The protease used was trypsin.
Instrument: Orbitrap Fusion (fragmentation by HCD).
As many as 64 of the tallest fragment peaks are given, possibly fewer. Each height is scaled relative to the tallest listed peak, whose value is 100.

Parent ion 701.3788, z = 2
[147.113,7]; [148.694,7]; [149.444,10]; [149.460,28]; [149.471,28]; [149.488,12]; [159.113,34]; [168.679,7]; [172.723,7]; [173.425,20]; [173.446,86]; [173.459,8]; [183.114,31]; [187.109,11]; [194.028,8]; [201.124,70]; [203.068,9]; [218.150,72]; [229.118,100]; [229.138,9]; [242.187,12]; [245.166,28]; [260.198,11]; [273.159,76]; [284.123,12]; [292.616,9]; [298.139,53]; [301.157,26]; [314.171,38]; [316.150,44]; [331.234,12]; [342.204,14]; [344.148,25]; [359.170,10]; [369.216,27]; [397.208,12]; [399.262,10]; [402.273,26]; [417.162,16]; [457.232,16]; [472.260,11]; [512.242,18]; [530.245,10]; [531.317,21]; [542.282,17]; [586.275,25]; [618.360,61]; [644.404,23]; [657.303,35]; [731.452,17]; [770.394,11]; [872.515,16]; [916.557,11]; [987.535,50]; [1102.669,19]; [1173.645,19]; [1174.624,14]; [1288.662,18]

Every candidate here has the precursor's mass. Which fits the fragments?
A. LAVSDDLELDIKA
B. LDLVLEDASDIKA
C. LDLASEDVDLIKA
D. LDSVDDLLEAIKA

LDSVDDLLEAIKA, labeled D.

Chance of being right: 0.99
Peaks accounted for:
a2 201.124
y2 218.150
b2 229.118
b3-H2O 298.139
internal LEA 314.171
b3 316.150
y3 331.234
internal DLL 342.204
b4-H2O 397.208
y4 402.273
internal DSVD 417.162
internal DDLL 457.232
b5 530.245
y5 531.317
y6 644.404
y8 872.515
y9 987.535
y11 1173.645
y12 1288.662